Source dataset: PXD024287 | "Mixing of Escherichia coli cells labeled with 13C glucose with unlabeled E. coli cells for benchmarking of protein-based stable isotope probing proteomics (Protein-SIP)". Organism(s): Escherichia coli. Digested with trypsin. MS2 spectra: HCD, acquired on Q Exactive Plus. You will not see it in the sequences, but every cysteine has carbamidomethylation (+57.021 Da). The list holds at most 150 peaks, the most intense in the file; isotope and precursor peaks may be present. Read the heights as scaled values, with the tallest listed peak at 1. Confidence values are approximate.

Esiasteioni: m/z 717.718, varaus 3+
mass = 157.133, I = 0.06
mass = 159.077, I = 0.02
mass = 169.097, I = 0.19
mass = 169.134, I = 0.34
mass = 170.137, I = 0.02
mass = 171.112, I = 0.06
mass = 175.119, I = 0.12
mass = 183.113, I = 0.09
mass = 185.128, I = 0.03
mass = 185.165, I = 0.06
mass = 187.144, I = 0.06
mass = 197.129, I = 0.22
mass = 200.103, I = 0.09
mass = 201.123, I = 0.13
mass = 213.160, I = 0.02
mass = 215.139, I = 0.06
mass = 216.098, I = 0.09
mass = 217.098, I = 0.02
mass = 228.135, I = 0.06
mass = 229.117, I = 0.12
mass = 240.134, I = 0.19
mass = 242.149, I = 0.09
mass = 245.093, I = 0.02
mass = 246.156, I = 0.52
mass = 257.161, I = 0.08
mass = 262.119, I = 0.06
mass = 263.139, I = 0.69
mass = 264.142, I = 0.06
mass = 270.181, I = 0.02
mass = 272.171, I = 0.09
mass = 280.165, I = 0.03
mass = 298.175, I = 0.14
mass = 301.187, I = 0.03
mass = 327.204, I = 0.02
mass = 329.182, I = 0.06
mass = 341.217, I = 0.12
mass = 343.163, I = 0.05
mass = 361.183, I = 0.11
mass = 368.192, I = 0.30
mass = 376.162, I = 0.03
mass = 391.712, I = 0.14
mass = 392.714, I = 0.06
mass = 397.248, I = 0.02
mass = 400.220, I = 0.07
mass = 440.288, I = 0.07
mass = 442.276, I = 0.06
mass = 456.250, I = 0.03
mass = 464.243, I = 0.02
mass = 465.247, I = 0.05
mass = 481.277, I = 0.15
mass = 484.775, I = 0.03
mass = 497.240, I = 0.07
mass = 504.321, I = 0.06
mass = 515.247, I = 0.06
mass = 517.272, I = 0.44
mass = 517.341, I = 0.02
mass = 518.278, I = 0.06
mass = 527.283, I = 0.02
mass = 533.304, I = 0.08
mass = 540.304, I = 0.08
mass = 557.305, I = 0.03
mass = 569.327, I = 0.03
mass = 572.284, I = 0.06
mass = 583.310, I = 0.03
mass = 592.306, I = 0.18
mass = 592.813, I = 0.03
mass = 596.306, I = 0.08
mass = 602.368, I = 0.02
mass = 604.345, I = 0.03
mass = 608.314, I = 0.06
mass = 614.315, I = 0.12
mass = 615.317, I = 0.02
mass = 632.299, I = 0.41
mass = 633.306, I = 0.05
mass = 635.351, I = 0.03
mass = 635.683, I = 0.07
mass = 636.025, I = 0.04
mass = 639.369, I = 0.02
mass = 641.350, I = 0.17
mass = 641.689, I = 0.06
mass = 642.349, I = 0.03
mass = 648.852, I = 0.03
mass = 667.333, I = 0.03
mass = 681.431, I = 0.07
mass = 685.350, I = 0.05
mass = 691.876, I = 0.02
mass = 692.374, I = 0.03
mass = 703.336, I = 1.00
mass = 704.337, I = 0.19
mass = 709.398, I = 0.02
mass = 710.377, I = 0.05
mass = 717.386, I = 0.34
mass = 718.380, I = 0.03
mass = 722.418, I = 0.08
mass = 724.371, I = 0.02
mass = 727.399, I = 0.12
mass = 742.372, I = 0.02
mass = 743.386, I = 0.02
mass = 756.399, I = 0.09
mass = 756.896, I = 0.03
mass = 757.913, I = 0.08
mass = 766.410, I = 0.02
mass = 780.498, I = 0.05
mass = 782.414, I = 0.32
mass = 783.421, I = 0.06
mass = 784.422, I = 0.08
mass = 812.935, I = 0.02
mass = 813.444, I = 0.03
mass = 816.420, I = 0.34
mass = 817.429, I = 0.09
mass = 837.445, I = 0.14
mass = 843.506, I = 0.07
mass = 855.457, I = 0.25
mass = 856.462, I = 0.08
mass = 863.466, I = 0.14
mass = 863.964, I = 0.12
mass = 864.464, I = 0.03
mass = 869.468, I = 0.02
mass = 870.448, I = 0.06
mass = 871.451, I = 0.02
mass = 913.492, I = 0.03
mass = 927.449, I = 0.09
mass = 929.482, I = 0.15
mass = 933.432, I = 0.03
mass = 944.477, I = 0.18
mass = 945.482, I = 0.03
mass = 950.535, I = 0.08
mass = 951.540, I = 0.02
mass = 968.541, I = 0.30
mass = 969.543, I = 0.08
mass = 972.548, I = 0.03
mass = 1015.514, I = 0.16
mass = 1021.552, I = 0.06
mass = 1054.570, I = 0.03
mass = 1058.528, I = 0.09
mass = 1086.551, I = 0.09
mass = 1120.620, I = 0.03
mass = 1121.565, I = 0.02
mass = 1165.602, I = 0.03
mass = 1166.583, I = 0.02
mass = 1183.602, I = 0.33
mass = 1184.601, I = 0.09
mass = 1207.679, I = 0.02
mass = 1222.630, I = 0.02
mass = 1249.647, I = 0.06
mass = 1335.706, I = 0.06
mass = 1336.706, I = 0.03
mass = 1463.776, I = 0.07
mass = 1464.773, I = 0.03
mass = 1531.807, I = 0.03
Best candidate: TGGLADVIGALPAAQIADGVDAR (confidence 99%)
Elemental formula: C92H155N27O32
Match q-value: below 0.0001
Residues whose order the peaks leave open: T1-G2, G19-V20
Ions assigned: y7 703.336, y2 246.156, y5 517.272, y6 632.299, y8 816.420, y12 1183.602, b11 968.541, internal PAAQ 368.192, b10 855.457, internal PAA 240.134, y7 13C 704.337, internal PA 169.097, y12^2+ 592.306, y9 944.477, y10 1015.514, internal PAAQI 481.277, b10-H2O 837.445, y1 175.119, internal VIGA 341.217, b7 614.315, b8 727.399, y3 361.183, internal QI 242.149, y8 13C 817.429, y12 13C 1184.601, b3 216.098, internal AQ 200.103, y9-NH3 927.449, y11 1086.551, b11 13C 969.543, b7-H2O 596.306, b10 13C 856.462, b9 784.422, b11-H2O 950.535, b6-H2O 497.240, b5 400.220, b4 329.182, internal VI-CO 185.165, y5 13C 518.278, internal LA-CO 157.133, internal GGL 228.135, internal GL 171.112, b6 515.247, y6 13C 633.306, y7-H2O^2+ 343.163, y9 13C 945.482, a4 301.187, y12-H2O 1165.602, y12^2+ 13C 592.813, y13^2+ 648.852, internal LA 185.128, b14 1207.679, b9-H2O 766.410, b11-H2O 13C 951.540, y12-NH3 1166.583, b2 159.077, internal VI 213.160, internal VIG 270.181, b7 13C 615.317